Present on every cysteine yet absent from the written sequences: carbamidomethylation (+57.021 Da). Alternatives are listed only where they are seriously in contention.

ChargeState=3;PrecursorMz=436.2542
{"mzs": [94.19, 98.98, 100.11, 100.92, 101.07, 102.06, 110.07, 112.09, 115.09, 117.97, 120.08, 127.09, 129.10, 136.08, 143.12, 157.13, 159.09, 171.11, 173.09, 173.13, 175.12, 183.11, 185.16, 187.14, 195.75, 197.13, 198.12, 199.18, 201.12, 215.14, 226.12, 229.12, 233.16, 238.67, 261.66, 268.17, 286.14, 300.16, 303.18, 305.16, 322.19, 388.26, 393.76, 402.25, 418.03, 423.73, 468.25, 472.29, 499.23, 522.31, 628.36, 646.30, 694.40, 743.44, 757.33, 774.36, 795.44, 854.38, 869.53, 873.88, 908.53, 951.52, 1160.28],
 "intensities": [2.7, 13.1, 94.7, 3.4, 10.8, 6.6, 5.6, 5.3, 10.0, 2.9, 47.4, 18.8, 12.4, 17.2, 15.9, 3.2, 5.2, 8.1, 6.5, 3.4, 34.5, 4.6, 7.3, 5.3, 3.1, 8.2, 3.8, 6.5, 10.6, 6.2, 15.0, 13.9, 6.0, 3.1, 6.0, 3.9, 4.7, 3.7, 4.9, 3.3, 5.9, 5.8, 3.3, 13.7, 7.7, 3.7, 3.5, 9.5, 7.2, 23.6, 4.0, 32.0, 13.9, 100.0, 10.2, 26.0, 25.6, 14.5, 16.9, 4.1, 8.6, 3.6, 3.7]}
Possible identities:
1. LDAVLTATPHIR: 0.99
Modifications: none | Monoisotopic mass: 1305.7405 Da | Matched intensity: 20% | Bonds covered: 7 of 11 | Precursor neutral mass: 1305.741 Da
Peak assignments: y1+ = 175.12, y4+ = 522.31, y4++ = 261.66, y6+ = 694.40, y7+ = 795.44, y8+ = 908.53, b2+ = 229.12, b3+ = 300.16, y5-H2O++ = 303.18, a2+ = 201.12, Imm-H = 110.07, Imm-R-NH3 = 112.09

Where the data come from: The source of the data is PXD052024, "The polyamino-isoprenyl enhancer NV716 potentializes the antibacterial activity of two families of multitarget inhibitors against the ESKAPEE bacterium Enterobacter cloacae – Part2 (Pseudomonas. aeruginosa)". organism=Pseudomonas aeruginosa BWHPSA046. The sample: strain: PAO1; material: total cell lysate; extract: streptavidin enrichment of desthiobiotin-clicked proteins. Proteolysis: trypsin. The peptides were measured on Q Exactive Plus. Peaks come from MaxQuant's processed lists, in which most multiply charged fragments are given as 1+.